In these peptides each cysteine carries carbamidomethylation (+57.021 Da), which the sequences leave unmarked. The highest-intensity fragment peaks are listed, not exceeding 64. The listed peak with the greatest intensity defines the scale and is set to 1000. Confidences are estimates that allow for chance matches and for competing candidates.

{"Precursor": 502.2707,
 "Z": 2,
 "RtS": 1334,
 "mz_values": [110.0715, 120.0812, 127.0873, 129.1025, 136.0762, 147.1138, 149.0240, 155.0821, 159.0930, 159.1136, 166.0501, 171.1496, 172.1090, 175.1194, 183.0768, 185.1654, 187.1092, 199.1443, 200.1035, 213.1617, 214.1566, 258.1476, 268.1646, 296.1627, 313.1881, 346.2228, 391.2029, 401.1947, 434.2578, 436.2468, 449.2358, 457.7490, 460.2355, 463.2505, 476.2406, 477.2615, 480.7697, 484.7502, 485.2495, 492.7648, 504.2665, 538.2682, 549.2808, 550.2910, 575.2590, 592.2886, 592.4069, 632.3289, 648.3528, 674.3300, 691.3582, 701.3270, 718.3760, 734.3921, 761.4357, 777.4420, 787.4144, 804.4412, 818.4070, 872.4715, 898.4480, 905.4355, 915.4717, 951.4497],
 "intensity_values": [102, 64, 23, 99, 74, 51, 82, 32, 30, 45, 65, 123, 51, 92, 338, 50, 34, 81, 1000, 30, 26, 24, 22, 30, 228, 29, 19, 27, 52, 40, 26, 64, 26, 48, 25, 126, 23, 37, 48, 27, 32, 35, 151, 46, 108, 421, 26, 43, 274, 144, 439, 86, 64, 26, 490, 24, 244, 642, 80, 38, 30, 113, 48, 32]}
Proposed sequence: AQLVDMK(+43.01)R [strong]
Mods: carbamylation on K7
Calculated mass: 1002.5280 Da
Mass error: -1.2 ppm
Explained intensity: 58%
Bonds covered: 6 of 7
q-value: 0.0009
Source protein: Fibrinogen alpha chain (FGA, P02671)
Position in protein: 161-168
Organism: Homo sapiens
Neutral mass: 1002.527 Da
Residues the ladder does not order: A1-Q2
Identified fragments: 172.1090 a2, 175.1194 y1, 183.0768 b2-NH3, 185.1654 internal LV-CO, 200.1035 b2, 213.1617 internal LV, 296.1627 b3-NH3, 313.1881 b3, 346.2228 y2, 457.7490 y7-H2O²⁺, 460.2355 y3-NH3, 477.2615 y3, 575.2590 y4-NH3, 592.2886 y4, 674.3300 y5-NH3, 691.3582 y5, 787.4144 y6-NH3, 804.4412 y6, 915.4717 y7-NH3

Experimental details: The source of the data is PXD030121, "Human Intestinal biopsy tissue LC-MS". The sample analysed here came from Homo sapiens. Sample details: material: colon biopsy tissue; clinical group: severe ulcerative colitis; treatment: none (no infliximab history). Cleavage enzyme: trypsin. The spectra come from Orbitrap Exploris 480, and fragmentation was by HCD.